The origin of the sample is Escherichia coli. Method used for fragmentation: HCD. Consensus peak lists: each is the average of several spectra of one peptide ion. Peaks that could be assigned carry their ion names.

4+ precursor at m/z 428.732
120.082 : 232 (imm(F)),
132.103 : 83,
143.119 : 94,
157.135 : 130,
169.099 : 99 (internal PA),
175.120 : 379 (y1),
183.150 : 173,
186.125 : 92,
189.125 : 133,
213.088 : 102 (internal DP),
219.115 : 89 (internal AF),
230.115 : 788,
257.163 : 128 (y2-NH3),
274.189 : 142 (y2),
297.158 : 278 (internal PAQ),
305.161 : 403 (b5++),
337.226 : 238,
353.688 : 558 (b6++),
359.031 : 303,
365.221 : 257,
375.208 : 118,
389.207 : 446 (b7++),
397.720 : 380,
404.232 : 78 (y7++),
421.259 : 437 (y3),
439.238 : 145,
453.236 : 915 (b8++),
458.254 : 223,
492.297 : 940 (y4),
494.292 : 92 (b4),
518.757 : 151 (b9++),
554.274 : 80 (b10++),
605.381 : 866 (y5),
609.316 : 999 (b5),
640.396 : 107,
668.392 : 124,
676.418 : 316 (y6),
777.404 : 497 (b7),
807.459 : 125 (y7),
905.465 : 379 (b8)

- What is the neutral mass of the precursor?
  First m/z − 1.00728, then × 4: 1710.899 Da.

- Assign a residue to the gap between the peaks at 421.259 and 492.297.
  Gap of 71.038 observed, consistent with residue mass 71.037 for alanine (A).

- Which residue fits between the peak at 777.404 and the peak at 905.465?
  The interval measures 128.061 and matches glutamine (Q), residue mass 128.059.

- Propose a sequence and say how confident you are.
  RHSLDPAQMALAFVR
Reliability: high, 99%

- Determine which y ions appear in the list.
  y1, y2, y3, y4, y5, y6 and y7.